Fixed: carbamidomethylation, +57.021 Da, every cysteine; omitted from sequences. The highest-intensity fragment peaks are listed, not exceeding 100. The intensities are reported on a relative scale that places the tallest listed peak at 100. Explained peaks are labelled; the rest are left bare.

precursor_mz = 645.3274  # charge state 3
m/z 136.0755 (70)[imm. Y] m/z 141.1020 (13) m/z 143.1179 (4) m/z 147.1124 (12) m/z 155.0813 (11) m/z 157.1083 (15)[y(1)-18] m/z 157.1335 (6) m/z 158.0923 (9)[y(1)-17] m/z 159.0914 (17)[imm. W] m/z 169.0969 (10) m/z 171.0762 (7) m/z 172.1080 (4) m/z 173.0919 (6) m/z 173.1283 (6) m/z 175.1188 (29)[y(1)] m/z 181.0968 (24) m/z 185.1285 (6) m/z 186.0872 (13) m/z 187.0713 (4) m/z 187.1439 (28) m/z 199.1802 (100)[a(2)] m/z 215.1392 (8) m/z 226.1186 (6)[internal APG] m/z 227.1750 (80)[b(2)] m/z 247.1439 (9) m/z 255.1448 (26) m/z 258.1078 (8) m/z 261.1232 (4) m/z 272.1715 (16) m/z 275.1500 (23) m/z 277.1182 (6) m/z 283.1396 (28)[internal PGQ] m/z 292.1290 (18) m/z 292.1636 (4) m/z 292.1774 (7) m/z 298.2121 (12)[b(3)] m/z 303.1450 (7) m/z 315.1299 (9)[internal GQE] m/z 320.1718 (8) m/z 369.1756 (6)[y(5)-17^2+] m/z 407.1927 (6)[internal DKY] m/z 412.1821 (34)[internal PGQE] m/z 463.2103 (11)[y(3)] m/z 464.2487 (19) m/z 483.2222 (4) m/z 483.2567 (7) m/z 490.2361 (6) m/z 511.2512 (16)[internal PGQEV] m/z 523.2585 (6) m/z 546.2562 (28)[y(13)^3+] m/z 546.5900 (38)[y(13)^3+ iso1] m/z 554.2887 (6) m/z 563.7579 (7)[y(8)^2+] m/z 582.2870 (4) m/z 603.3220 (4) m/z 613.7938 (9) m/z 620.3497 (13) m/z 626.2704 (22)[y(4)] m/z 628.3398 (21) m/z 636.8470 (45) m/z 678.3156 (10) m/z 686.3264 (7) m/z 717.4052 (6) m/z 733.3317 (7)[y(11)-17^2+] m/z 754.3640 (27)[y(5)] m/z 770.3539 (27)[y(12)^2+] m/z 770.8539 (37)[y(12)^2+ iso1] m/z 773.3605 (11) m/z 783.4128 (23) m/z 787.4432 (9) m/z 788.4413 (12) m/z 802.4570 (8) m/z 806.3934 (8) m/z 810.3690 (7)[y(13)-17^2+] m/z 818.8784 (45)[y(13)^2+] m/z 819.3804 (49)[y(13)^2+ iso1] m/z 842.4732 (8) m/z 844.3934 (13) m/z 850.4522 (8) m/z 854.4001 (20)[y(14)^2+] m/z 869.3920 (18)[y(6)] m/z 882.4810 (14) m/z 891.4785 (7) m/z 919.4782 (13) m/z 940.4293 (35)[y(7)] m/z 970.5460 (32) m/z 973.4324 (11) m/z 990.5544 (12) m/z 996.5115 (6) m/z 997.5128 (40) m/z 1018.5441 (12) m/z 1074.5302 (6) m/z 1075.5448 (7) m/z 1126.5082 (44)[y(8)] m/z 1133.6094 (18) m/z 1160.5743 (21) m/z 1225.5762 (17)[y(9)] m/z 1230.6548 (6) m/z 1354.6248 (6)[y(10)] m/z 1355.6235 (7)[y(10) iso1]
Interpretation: LLAPGQEVWADKYCQR (confidence 99%)
Modified residues: only the fixed ones
Elemental formula: C86H132N24O25S
Theoretical neutral mass: 1932.9516 Da
Precursor mass error: +4.5 ppm
Intensity explained: 54%
Bond coverage: 12 of 15
Precursor neutral mass: 1932.960 Da
Order not fixed by the main ion series: G5-Q6, C14-Q15
Probable second peptide in the scan: RYPAFGNLVPR, 2+, precursor 645.36. Ions: y(2) 272.1715, b(2) 320.1718, y(7) 802.4570, b(7) 806.3934, b(8) 919.4782, y(9) 970.5460, b(9) 1018.5441, y(10) 1133.6094

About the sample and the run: Proteolysis was carried out with trypsin. Measured on Q Exactive (HCD).